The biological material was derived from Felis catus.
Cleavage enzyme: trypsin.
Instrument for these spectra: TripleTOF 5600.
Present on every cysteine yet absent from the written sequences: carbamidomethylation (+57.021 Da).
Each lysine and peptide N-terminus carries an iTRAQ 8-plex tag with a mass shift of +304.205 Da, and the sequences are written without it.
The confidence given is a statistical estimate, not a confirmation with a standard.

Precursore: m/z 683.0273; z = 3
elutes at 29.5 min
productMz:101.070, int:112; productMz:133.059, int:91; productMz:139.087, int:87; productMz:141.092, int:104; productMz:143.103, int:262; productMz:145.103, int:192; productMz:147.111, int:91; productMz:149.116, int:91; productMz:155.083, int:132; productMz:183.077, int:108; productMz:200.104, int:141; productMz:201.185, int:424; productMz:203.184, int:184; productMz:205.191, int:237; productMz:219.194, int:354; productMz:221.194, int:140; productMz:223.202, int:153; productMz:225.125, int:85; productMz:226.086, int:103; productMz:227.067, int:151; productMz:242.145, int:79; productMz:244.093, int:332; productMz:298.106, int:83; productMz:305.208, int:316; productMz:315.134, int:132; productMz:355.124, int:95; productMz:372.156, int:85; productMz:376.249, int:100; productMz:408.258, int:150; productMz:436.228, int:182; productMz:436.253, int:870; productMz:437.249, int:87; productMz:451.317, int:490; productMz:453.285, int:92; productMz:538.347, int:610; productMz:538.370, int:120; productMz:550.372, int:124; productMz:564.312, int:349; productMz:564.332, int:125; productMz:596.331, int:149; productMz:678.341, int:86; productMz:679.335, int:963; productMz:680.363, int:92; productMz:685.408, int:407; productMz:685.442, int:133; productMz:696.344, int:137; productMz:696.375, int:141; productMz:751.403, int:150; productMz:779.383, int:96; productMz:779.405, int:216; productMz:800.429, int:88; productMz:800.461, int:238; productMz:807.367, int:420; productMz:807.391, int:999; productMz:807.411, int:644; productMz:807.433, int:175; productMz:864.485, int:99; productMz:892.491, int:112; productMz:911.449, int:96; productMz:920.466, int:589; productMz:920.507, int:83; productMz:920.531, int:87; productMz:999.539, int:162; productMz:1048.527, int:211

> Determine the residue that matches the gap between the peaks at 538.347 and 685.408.
The gap comes to 147.061. The residue that fits is phenylalanine (F), residue mass 147.068.

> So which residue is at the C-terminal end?
K = lysine.

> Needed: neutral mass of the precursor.
From (m/z − 1.00728) × 3 we get 2046.060 Da.

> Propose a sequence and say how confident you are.
MQDQLQAQDFSK (very high)

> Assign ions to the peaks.
mz,ion
451.317,y1+
538.347,y2+
685.408,y3+
999.539,y6+
436.253,b1+
564.312,b2+
679.335,b3+
807.391,b4+
920.466,b5+
1048.527,b6+
408.258,a1+
200.104,internal-QA
244.093,internal-QD
101.070,imm(Q)

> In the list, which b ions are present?
b1, b2, b3, b4, b5 and b6.